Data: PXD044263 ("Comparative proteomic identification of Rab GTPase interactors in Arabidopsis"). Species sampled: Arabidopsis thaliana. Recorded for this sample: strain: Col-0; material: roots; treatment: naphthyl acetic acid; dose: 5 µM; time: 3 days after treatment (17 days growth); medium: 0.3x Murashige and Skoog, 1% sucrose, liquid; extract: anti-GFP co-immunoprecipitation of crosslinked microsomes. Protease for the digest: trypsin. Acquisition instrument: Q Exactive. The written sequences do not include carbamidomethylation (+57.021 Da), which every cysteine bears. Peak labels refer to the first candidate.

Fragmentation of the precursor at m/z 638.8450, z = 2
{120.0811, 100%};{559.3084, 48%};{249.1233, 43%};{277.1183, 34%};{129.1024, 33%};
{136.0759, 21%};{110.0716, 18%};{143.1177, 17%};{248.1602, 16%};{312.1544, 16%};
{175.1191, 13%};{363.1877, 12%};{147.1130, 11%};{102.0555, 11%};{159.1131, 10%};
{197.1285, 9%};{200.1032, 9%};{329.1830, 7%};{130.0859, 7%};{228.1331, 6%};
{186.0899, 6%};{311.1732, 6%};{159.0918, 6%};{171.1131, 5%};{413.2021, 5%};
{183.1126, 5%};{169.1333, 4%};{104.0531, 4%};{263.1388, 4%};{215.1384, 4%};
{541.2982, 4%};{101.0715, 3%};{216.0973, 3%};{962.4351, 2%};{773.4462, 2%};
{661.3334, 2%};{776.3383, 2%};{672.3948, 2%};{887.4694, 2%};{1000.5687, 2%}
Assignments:
- y1, 147.1130
- y2, 248.1602
- y3, 363.1877
- y5, 559.3084
- y6, 672.3948
- y7, 773.4462
- y9, 1000.5687
- b2, 277.1183
- y1-H2O, 129.1024
- y1-NH3, 130.0859
- y5-H2O, 541.2982
- a2, 249.1233
- internal-PV-CO, 169.1333
- internal-PV, 197.1285
- internal-TL, 215.1384
- internal-NT, 216.0973
- internal-LN, 228.1331
- internal-LNT-H2O, 311.1732
- internal-PVD, 312.1544
- internal-LNT, 329.1830
- internal-PVDT, 413.2021
- immonium E, 102.0555
- immonium F, 120.0811
Likeliest peptide: FELNTLPVDTK - high
PTMs: none
Chemical formula: C58H93N13O19
Cleavages seen: 7 of 10
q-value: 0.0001